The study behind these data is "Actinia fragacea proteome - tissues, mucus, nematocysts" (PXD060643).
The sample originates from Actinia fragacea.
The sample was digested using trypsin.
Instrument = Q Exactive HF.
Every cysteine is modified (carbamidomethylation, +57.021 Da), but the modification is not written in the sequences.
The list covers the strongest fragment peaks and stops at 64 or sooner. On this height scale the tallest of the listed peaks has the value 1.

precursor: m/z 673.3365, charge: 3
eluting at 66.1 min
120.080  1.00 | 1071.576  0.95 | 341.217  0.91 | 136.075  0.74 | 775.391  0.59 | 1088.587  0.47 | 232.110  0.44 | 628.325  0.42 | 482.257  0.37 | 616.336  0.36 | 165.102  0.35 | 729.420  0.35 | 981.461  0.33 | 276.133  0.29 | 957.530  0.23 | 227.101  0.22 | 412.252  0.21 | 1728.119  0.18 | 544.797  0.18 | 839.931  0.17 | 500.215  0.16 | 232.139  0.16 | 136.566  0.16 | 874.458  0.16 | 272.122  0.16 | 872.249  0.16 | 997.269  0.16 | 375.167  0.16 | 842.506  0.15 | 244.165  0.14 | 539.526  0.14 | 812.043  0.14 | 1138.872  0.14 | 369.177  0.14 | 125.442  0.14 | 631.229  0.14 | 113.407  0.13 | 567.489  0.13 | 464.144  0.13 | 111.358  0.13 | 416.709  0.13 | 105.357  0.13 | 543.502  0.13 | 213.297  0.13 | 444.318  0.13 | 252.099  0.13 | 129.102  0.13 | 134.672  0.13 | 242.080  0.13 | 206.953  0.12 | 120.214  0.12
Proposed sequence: VGDPLPSSPMYVFTDAPPK [high, 99%]
Modified residues: none
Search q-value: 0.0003
Precursor neutral mass: 2016.988 Da
Order not shown by the fragments: V1-D3, P6-M10, T14-D15, P18-K19
Peaks accounted for: 120.080 [imm F], 341.217 [y3], 136.075 [imm Y], 775.391 [y7], 628.325 [y6], 482.257 [b5], 981.461 [b10], 412.252 [y4], 500.215 [internal PSSPM], 874.458 [y8], 272.122 [b3], 244.165 [y2], 369.177 [b4], 129.102 [a2]